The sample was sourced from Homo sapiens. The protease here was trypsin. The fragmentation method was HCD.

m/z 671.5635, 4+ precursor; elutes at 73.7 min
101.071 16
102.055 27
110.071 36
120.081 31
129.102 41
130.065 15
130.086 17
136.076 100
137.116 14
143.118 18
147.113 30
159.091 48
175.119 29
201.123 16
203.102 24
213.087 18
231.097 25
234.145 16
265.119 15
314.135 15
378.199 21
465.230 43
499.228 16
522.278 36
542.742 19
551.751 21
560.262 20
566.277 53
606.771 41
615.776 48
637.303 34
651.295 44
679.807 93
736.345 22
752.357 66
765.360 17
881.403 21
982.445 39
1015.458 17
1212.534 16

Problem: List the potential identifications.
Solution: RVEHN(+0.98)QSYSQAGITETEWTSGSSK (95%)

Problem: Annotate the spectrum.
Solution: 101.071 imm(Q); 102.055 imm(E); 110.071 imm(H); 120.081 b2-NH3++; 129.102 y1-H2O; 130.086 y1-NH3; 136.076 imm(Y); 147.113 y1; 159.091 imm(W); 203.102 internal TE-CO; 213.087 internal TE-H2O; 231.097 internal TE; 234.145 y2; 378.199 y4; 465.230 y5; 499.228 b8-H2O++; 522.278 b4; 542.742 b9-H2O++; 551.751 b9++; 566.277 y6; 606.771 y11++; 615.776 b10++; 637.303 b5; 651.295 b11++; 679.807 b12++; 736.345 b13++; 752.357 y7; 765.360 b6; 881.403 y8; 982.445 y9; 1015.458 b8; 1212.534 y11